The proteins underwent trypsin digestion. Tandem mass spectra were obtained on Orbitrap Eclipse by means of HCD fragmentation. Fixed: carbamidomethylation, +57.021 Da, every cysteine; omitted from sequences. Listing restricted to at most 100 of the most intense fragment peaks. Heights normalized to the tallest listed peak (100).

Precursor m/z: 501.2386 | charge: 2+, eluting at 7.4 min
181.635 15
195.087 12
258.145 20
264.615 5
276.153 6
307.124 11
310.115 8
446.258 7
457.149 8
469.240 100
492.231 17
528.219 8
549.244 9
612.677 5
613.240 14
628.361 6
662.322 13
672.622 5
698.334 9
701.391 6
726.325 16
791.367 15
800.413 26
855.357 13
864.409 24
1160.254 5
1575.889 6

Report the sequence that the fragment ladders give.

In neutral form, the 2+ precursor at m/z 501.2386 has a mass of 1000.463 Da.

Series: y; read from: C-terminus; start: water plus a proton (19.018):
y2 276.153: +257.135 = perhaps A + W, or E + K, or R + T (order unknown)
y4 446.258: +170.105 = perhaps A + V, or G + L/I (order unknown)
y? 864.409: +418.151 = a gap (residues unknown)
Interval from the last y ion to the full peptide (MH+): 137.06 = H

b ladder (N-terminus first), start = proton (1.007):
b2 195.087: +194.080 = perhaps G + H (order unknown)
b3 310.115: +115.028 = D
b4 457.149: +147.034 = M(+15.99)
b? 613.240: +156.091 = perhaps R, or G + V (order unknown)
b? 726.325: +113.085 = L/I
b? 855.357: +129.032 = E
The whole peptide (MH+ - H2O) lies 128.10 above the last b ion, matching K

Between the cleavages of b 195.087 and y 864.409, by the precursor mass: 57.02 = G
Between the cleavages of b 457.149 and y 446.258, by the precursor mass: 99.07 = V
Between the cleavages of b 613.240 and y 446.258, by the precursor mass: 57.02 = G

Matched peptide: HGDM[Oxidation]VGLEK. Calculated mass: 1000.465 Da. The masses do not tell L from I, so that choice is not read from the ladders.

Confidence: very high, 99%
Assignments:
  195.087 b2
  258.145 y2-H2O
  276.153 y2
  307.124 b6++
  310.115 b3
  446.258 y4
  457.149 b4
  469.240 precursor-CH4SO++
  492.231 precursor-H2O++
  549.244 b6-CH4SO
  613.240 b6
  628.361 y6-CH4SO
  662.322 b7-CH4SO
  726.325 b7
  791.367 b8-CH4SO
  800.413 y8-CH4SO
  855.357 b8
  864.409 y8